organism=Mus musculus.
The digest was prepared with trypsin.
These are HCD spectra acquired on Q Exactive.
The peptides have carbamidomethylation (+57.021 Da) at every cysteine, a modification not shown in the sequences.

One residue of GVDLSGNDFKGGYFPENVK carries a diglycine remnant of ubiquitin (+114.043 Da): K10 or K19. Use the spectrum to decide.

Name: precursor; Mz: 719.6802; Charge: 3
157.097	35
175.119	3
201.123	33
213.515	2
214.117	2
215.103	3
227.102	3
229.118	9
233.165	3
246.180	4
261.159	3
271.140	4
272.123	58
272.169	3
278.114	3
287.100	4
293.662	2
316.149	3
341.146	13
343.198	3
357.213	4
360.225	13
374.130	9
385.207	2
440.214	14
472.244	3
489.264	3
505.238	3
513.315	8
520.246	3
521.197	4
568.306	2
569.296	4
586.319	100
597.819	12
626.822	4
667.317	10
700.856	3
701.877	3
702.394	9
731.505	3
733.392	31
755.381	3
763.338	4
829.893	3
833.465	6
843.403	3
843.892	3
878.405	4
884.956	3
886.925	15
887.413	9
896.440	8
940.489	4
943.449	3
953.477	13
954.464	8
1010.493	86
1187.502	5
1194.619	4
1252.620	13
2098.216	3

K10 bears the modification, and the peptide is GVDLSGNDFK(gg)GGYFPENVK. y5 at 586.319, y6 at 733.392 and y8 at 953.477: consistent with K10, not with K19.

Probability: 0.99
Fragment matches:
mz,ion
246.180,y2
360.225,y3
489.264,y4
586.319,y5
293.662,y5++
733.392,y6
896.440,y7
953.477,y8
1010.493,y9
1252.620,y10
626.822,y10++
843.403,y14++
886.925,y15++
943.449,y16++
157.097,b2
272.123,b3
385.207,b4
472.244,b5
343.198,y3-NH3
568.306,y5-H2O
569.296,y5-NH3
440.214,y7-NH3++
878.405,y15-NH3++
357.213,a4
201.123,int LS
214.117,int NV
215.103,int VD
227.102,int PE
229.118,int DL
278.114,int GGY
287.100,int GND
316.149,int DLS
341.146,int PEN
374.130,int SGND
505.238,int DFK(gg)